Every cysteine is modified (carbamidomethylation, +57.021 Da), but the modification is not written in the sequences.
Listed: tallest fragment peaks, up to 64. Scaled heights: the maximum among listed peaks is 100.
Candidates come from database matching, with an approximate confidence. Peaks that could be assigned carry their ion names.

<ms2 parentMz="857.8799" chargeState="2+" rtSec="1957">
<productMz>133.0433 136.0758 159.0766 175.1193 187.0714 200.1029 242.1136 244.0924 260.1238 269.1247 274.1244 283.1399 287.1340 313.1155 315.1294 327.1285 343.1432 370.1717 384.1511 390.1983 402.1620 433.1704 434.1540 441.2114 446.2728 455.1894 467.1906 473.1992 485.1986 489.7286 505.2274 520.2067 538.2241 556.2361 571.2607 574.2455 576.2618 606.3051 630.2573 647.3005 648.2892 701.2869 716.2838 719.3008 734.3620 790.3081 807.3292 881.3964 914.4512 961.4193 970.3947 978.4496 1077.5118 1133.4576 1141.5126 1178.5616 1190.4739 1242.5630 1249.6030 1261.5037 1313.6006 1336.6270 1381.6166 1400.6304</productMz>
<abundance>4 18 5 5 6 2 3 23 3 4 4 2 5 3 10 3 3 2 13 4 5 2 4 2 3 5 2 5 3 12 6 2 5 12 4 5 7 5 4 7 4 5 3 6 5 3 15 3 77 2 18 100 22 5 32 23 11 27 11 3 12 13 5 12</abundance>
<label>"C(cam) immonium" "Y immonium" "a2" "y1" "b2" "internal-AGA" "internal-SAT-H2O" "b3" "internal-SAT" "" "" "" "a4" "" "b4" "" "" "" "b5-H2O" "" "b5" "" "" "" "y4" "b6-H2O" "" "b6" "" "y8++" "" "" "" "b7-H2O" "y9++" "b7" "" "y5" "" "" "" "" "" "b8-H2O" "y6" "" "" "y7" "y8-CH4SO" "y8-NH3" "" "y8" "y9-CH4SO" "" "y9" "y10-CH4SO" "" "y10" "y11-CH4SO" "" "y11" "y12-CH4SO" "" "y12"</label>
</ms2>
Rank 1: DAGASATYPM[Oxidation]QCSALR (secure)
Modified residues: oxidation on M10
Formula: C69H111N21O26S2
Calculated mass: 1713.7451 Da
Precursor error: +0.1 ppm
Intensity explained: 78%
From protein: Eukaryotic translation initiation factor 5A (SMACR_01714, A0A8S9A1U8)
Species: Sordaria macrospora
Precursor neutral mass: 1713.745 Da
Peptide ends: one end was not made by the enzyme
Stretches of unproven order: D1-A2, S13-L15

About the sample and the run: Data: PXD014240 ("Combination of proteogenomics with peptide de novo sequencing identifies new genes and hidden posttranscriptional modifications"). The biological source of the sample is Sordaria macrospora. The sample: strain: R19027 (wild type); genotype: wild type; genome: PRJNA391581; material: mycelium; time: 7 days; medium: BMM liquid medium; method: trypsin digestion, pH 8. Proteolysis was carried out with trypsin.